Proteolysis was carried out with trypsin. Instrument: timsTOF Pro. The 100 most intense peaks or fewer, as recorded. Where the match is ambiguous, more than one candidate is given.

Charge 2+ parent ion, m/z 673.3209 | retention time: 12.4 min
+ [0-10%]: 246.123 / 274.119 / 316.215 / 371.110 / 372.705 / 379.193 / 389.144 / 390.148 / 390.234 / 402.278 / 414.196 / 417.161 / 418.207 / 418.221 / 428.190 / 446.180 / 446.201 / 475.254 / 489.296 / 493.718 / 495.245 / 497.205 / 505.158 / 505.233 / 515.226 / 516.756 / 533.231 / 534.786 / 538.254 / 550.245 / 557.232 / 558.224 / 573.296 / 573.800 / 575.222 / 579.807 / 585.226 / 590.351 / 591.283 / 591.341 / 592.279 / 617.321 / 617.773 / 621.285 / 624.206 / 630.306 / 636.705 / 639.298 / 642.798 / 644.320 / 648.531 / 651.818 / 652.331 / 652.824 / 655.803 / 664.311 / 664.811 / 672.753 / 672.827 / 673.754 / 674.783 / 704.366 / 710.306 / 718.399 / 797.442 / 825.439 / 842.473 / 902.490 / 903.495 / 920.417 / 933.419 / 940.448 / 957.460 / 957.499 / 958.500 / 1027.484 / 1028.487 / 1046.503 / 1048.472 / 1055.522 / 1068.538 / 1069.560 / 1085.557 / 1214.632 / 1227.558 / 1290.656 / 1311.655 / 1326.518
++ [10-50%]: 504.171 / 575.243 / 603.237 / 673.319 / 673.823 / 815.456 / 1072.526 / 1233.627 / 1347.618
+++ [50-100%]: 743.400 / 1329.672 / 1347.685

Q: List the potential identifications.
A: SWDDVPEDVKR
Certainty: 99%

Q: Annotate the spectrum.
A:
| m/z | ion |
|---|---|
| 402.278 | y3 |
| 743.400 | y6 |
| 842.473 | y7 |
| 957.499 | y8 |
| 1072.526 | y9 |
| 274.119 | b2 |
| 389.144 | b3 |
| 504.171 | b4 |
| 603.237 | b5 |
| 825.439 | y7-NH3 |
| 621.285 | y10-NH3 2+ |
| 585.226 | b5-H2O |
| 246.123 | a2 |
| 575.243 | a5 |
| 664.311 | prec-H2O 2+ |
| 664.811 | prec-NH3 2+ |
| 673.319 | prec 2+ |
| 390.148 | b3 isotope |
| 673.823 | prec 2+ isotope |
| 958.500 | y8 isotope |